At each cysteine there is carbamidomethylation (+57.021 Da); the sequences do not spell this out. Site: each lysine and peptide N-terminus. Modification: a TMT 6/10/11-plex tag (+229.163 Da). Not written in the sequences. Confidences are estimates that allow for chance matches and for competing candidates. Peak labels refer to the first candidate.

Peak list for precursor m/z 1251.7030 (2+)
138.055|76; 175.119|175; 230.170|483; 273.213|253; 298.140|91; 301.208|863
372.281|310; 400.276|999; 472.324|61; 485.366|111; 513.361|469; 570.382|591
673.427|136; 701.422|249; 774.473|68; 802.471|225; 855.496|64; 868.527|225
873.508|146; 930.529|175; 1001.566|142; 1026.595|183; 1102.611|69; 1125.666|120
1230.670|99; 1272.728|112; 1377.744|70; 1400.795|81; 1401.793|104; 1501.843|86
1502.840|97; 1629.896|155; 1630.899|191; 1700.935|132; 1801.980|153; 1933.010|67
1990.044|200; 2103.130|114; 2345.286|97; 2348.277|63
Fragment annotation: 175.119 (y1) | 472.324 (y4) | 868.527 (y8) | 1026.595 (y10) | 1125.666 (y11) | 1272.728 (y12) | 1400.795 (y14) | 1501.843 (y15) | 1629.896 (y17) | 1700.935 (y18) | 1801.980 (y19) | 1933.010 (y20) | 1990.044 (y21) | 2103.130 (y22) | 301.208 (b1) | 400.276 (b2) | 513.361 (b3) | 570.382 (b4) | 701.422 (b5) | 802.471 (b6) | 873.508 (b7) | 930.529 (b8) | 1001.566 (b9) | 1102.611 (b10) | 1230.670 (b12) | 1377.744 (b13) | 855.496 (b7-18) | 273.213 (a1) | 372.281 (a2) | 485.366 (a3) | 673.427 (a5) | 774.473 (a6) | 298.140 (internal-PAE) | 230.170 (cleaved tag) | 1401.793 (y14 isotope) | 1502.840 (y15 isotope) | 1630.899 (y17 isotope)
Proposed peptides:
1. AVIGMTAGATGAFVGTPAEVALIR [99%]
Monoisotopic mass: 2501.3879 Da
Error: +1.4 ppm
Intensity explained: 97%
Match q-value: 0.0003
Organism: Homo sapiens
Measured neutral mass: 2501.391 Da

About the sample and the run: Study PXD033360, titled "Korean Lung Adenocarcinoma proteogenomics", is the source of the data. The sample material stems from Homo sapiens. The sample: material: lung tissue; clinical group: never-smoker lung adenocarcinoma without EGFR or ALK alteration; extract: tryptic peptides, high-pH reversed-phase fraction, global proteome; fraction: 22. Digestion enzyme: trypsin. Mass spectrometer: Q Exactive. Fragmentation method: HCD.